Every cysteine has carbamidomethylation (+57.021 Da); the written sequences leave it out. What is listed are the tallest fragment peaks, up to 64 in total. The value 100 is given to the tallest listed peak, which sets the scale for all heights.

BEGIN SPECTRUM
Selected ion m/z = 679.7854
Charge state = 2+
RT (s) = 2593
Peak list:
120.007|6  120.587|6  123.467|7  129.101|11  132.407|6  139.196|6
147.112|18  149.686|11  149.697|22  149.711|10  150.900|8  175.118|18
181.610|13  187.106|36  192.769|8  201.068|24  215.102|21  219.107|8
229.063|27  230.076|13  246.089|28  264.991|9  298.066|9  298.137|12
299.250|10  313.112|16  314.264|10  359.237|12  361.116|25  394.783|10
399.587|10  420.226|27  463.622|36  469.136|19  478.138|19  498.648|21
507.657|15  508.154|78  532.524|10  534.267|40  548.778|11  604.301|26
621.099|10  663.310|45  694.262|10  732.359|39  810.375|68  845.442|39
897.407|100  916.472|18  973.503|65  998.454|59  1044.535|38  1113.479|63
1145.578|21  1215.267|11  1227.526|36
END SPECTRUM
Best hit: MNDTSFENCIK - 0.99
Molecular formula: C55H87N15O21S2; Mass error: -5.9 ppm; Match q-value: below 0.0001; Observed mass: 1357.556 Da
Peak identities:
  147.112 y1
  420.226 y3
  534.267 y4
  663.310 y5
  810.375 y6
  897.407 y7
  998.454 y8
  1113.479 y9
  1227.526 y10
  246.089 b2
  361.116 b3
  129.101 y1-H2O
  229.063 b2-NH3

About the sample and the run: The proteins underwent trypsin digestion. Peptides were fragmented with HCD and the spectra were recorded on Orbitrap Fusion Lumos.